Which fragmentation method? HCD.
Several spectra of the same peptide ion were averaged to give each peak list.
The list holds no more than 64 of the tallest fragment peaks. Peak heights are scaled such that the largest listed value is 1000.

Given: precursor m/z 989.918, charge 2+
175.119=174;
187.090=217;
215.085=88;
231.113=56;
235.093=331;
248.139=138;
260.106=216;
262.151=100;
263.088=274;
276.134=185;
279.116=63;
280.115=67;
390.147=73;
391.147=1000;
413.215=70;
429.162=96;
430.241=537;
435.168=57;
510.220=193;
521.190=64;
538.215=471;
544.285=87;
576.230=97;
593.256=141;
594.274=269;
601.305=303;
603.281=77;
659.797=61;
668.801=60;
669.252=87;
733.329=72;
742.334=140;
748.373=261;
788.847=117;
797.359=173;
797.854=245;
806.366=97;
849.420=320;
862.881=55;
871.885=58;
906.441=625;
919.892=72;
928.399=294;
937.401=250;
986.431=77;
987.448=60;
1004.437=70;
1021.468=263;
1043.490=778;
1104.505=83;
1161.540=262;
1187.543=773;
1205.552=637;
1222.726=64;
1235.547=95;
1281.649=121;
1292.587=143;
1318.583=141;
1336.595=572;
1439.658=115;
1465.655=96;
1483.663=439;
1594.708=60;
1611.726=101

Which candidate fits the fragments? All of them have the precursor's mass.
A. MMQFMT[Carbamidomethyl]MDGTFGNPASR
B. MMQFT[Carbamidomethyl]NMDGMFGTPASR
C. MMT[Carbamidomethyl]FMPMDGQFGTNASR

Selected: A, MMQFMT[Carbamidomethyl]MDGTFGNPASR.

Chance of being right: 0.99
Peak assignments: 175.119 = y1 | 235.093 = a2 | 262.151 = y2 | 263.088 = b2 | 391.147 = b3 | 413.215 = y4-NH3 | 430.241 = y4 | 510.220 = a4 | 521.190 = b4-NH3 | 538.215 = b4 | 544.285 = y5 | 601.305 = y6 | 669.252 = b5 | 748.373 = y7 | 849.420 = y8 | 906.441 = y9 | 1004.437 = y10-NH3 | 1021.468 = y10